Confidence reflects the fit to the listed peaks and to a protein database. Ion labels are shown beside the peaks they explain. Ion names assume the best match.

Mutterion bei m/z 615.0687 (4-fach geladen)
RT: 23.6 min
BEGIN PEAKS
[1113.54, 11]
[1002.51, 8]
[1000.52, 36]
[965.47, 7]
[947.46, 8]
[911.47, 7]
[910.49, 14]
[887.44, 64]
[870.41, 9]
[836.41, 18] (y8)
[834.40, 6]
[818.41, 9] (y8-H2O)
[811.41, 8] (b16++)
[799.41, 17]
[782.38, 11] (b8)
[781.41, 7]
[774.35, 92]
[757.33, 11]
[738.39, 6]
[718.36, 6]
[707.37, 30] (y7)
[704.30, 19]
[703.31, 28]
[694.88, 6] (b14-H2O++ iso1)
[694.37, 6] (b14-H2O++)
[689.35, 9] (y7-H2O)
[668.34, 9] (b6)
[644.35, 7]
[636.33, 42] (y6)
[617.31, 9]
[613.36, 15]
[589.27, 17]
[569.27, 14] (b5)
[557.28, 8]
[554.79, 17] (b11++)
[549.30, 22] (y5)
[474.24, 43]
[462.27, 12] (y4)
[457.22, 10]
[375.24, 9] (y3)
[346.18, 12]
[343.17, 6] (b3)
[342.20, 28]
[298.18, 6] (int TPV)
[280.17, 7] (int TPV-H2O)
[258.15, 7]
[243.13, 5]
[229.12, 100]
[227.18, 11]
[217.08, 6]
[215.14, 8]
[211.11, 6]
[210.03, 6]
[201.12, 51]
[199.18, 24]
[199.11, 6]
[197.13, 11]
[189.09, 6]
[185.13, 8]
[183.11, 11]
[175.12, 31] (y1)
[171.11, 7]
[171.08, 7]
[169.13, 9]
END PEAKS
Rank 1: ADRPEVGGKPTPVTSEEASSSSIR
Estimated probability: 99%
Also possible: none
Theoretical neutral mass: 2456.2143 Da
Mass error: +12.8 ppm
Matched intensity: 25%
Bond coverage: 12 of 23
Protein match: MICOS complex subunit MIC60 (IMMT, H0VLA9)
Further peaks fit a co-eluting peptide: VEIIANDQGNR, charge 2, m/z 614.82; its peaks: 229.12 (b2); 342.20 (b3); 346.18 (y3); 474.24 (y4); 589.27 (y5); 703.31 (y6); 774.35 (y7); 887.44 (y8); 1000.52 (y9)

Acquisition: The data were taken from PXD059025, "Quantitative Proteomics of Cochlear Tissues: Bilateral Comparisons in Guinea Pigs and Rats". The study covers Rattus norvegicus and Cavia porcellus. Conditions of this sample: run type: fraction series; material: cochlea (whole tissue); health: healthy; extract: SDS-PAGE in-gel trypsin digest; fraction: gel slice 3. The protease used was trypsin. The peptide ions were fragmented by HCD; the mass spectrometer was Q Exactive.